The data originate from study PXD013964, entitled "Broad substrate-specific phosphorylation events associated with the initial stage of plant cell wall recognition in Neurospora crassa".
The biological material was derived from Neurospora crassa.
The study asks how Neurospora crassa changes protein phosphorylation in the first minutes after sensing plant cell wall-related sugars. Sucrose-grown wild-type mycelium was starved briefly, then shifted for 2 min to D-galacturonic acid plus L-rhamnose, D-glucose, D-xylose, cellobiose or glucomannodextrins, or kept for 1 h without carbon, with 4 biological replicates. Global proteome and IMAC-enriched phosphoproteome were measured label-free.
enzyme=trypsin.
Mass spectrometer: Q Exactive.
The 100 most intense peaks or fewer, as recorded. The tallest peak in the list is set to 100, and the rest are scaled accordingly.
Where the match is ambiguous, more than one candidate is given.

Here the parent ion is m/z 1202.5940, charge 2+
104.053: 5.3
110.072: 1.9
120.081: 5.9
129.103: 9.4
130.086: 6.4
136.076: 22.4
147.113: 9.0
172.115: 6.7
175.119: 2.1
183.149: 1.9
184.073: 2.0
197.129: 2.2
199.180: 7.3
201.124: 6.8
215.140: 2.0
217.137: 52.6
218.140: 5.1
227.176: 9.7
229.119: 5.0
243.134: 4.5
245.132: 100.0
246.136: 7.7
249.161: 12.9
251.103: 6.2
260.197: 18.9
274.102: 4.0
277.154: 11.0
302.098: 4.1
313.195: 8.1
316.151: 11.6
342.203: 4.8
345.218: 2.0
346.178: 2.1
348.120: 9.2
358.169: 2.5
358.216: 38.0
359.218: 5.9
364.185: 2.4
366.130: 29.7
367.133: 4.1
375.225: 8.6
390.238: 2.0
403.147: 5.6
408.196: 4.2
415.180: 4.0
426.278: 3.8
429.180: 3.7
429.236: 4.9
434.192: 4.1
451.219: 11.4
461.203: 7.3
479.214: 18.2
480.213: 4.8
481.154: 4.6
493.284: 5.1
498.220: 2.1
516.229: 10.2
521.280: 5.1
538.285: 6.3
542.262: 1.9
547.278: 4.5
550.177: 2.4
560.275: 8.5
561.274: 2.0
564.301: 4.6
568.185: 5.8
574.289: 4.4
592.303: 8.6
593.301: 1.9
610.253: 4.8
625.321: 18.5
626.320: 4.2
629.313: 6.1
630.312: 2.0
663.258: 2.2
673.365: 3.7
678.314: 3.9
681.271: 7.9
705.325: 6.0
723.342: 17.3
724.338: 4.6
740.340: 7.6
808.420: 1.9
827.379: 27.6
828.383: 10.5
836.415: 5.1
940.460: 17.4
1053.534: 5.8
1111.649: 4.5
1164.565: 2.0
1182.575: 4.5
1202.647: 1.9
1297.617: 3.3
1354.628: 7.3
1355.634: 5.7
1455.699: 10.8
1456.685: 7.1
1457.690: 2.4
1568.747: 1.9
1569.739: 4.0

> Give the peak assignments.
104.053 imm(M), 129.103 y1-H2O, 130.086 y1-NH3, 136.076 imm(Y), 147.113 y1, 197.129 int(IT-H2O), 199.180 int(LI-CO), 201.124 int(IS), 215.140 int(IT), 217.137 a2, 218.140 a2+i, 227.176 int(LI), 229.119 int(DI), 243.134 int(EI), 245.132 b2, 246.136 b2+i, 249.161 int(IY-CO), 251.103 int(YS), 260.197 y2, 274.102 int(TGD), 277.154 int(IY), 302.098 int(GDE), 316.151 int(SDI), 342.203 int(DII), 346.178 int(IYS-H2O), 348.120 int(YSD-H2O), 358.216 b3, 359.218 b3+i, 364.185 int(IYS), 366.130 int(YSD), 367.133 int(YSD)+i, 375.225 y3, 390.238 int(LIY), 403.147 int(TGDE), 415.180 int(GDEI), 429.236 int(SDII), 479.214 int(IYSD), 480.213 int(IYSD)+i, 481.154 int(DSYD), 493.284 a4, 521.280 b4, 538.285 y4, 625.321 y5, 626.320 y5+i, 705.325 b6-H2O, 723.342 b6, 740.340 y6, 827.379 y7, 828.383 y7+i, 836.415 b7, 940.460 y8, 1053.534 y9, 1164.565 y10-H2O, 1182.575 y10, 1297.617 y11, 1354.628 y12, 1355.634 y12+i, 1455.699 y13, 1568.747 y14

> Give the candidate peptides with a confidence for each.
MLIYSDIITGDEIISDSYDLK (prob. 99%)

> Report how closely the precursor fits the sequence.
With a calculated m/z of 1202.5956, the error comes to -1.4 ppm.

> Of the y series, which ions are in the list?
y1, y2, y3, y4, y5, y6, y7, y8, y9, y10, y11, y12, y13 and y14.

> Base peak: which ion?
m/z 245.132 is due to b2, that is, the first 2 residues (ML), charge 1+.